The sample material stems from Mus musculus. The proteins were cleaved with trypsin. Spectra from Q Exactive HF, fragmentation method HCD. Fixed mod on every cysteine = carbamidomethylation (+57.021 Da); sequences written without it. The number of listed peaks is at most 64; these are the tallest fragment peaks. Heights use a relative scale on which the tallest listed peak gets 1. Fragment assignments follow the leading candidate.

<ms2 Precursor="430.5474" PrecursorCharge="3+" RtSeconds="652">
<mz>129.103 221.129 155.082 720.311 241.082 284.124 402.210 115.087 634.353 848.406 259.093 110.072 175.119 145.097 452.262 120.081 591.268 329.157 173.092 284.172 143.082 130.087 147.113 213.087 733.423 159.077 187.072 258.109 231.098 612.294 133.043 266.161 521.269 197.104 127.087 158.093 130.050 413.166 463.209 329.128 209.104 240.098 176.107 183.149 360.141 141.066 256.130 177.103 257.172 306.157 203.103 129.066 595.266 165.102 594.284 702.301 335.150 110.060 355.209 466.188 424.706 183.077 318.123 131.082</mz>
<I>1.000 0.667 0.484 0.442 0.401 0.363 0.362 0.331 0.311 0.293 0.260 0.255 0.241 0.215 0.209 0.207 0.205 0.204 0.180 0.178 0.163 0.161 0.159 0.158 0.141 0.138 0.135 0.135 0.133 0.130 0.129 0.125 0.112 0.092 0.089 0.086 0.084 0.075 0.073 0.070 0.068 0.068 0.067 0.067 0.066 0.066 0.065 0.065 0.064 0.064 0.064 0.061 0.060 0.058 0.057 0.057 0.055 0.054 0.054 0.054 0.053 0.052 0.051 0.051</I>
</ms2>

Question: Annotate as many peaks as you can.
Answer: 115.087 = a2, 133.043 = immonium C(cam), 143.082 = b2, 158.093 = y1-NH3, 175.119 = y1, 240.098 = b3-H2O, 258.109 = b3, 318.123 = y2-NH3, 335.150 = y2, 424.706 = y6++, 463.209 = y3, 591.268 = y4, 702.301 = y5-H2O, 720.311 = y5, 848.406 = y6

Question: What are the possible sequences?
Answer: AADALKEQQCR
Probability correct: 0.99
Close rivals: nothing close

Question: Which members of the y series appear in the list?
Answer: y1, y2, y3, y4, y5 and y6.